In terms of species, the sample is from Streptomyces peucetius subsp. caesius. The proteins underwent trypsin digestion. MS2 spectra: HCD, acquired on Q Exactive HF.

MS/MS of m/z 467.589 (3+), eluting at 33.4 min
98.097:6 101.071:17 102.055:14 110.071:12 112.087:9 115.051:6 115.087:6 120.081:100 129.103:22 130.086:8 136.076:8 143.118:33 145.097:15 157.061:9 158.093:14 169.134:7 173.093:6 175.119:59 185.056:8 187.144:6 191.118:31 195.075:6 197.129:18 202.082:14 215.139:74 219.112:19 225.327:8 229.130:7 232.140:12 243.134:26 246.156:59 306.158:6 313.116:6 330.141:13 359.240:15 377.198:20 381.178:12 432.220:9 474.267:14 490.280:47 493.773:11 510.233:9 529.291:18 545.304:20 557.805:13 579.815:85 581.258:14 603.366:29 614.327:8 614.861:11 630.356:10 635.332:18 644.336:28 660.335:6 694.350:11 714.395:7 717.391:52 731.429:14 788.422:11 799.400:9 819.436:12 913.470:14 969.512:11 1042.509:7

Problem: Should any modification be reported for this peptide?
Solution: Nope.

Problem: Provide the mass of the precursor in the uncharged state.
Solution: Mass (neutral) 1399.745 Da, computed as (m/z − 1.00728) × 3.

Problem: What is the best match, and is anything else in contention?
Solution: LETAGIRDLGEAR, 0.99

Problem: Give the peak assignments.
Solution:
- y11++, 579.815
- a2+, 215.139
- y2+, 246.156
- y1+, 175.119
- y12++, 644.336
- b2+, 243.134
- y5+, 545.304
- y12-H2O++, 635.332
- y10++, 529.291
- y1-NH3+, 158.093
- imm(E), 102.055
- y9++, 493.773
- y9-NH3+, 969.512
- y7-NH3+, 799.400
- y4+, 432.220
- imm(R-NH3), 112.087
- y2-NH3+, 229.130
- y6+, 660.335

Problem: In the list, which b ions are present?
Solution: b2.